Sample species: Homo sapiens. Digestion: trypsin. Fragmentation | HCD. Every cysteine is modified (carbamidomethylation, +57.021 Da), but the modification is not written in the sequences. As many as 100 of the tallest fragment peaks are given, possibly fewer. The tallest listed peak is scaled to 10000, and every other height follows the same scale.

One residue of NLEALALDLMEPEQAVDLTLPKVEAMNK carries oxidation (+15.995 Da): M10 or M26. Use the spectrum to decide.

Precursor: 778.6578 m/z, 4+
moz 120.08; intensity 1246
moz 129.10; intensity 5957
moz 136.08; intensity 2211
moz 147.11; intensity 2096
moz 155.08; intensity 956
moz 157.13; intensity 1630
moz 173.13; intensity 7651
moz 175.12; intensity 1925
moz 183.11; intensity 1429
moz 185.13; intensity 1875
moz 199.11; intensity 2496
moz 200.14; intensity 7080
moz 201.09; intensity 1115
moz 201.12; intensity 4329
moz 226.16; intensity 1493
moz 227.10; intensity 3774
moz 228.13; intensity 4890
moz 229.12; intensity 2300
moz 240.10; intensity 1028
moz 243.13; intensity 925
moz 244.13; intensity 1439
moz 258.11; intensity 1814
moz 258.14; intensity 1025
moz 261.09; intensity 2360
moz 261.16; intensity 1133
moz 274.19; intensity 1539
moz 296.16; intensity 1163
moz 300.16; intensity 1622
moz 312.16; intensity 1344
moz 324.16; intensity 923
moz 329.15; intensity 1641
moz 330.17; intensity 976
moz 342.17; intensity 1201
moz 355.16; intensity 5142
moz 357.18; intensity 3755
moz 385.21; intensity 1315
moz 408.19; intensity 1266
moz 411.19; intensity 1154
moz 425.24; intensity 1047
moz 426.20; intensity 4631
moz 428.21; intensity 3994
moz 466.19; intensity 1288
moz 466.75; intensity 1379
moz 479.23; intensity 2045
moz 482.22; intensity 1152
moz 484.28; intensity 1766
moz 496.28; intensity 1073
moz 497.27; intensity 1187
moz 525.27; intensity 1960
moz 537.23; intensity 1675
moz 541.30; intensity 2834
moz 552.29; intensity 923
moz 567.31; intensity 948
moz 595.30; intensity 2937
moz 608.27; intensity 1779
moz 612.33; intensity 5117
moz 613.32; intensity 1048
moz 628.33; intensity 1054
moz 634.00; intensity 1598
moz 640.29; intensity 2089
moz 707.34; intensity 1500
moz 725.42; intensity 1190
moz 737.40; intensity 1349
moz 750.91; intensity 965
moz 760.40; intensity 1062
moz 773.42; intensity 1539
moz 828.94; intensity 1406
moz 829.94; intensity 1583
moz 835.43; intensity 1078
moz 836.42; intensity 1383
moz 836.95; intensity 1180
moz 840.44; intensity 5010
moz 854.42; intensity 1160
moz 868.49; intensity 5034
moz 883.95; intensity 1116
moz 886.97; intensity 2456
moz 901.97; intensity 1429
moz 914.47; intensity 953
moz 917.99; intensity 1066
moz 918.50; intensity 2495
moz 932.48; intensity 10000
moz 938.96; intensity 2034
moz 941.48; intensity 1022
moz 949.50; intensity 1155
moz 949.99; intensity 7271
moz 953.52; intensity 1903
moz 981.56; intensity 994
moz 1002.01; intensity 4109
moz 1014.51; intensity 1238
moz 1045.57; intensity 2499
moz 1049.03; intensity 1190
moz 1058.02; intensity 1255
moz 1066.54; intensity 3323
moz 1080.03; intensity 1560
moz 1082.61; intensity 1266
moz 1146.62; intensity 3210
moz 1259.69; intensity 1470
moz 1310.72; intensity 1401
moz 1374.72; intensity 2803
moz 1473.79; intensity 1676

site: M26 | peptide: NLEALALDLMEPEQAVDLTLPKVEAM[+15.9949]NK. M26 fits y8 at 932.48, y17(2+) at 949.99 and y10 at 1146.62; the alternative, M10, fails to.

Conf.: 99%
Ions assigned: y1-H2O (129.10), y1 (147.11), int(AL-CO) (157.13), int(AL) (185.13), int(EP-CO) (199.11), a2 (200.14), int(EA) (201.09), int(LD-CO) (201.12), int(PK) (226.16), int(EP) (227.10), b2 (228.13), int(LD) (229.12), int(EQ-H2O) (240.10), int(LE) (243.13), y2-NH3 (244.13), int(EQ) (258.11), int(ME) (261.09), y2 (261.16), int(ALD) (300.16), int(DLT-H2O) (312.16), int(EQA) (329.15), int(DLT) (330.17), int(PEQ) (355.16), b3 (357.18), int(EALA) (385.21), y3 (408.19), b4-NH3 (411.19), int(PEQA) (426.20), b4 (428.21), y8(2+) (466.75), y4 (479.23), int(PEQAV) (525.27), b5 (541.30), b6-NH3 (595.30), y5 (608.27), b6 (612.33), int(PEQAVD) (640.29), y6 (707.34), b7 (725.42), y13(2+) (737.40), y7 (835.43), y15(2+) (836.95), b8 (840.44), y8-CH4SO (868.49), y8-H2O (914.47), y17-CH4SO(2+) (917.99), y8 (932.48), y17-NH3(2+) (941.48), y17(2+) (949.99), b9 (953.52), y9-CH4SO (981.56), y18(2+) (1014.51), y9 (1045.57), y19(2+) (1080.03), y10-CH4SO (1082.61), y10 (1146.62), y11 (1259.69), y12-CH4SO (1310.72), y12 (1374.72), y13 (1473.79)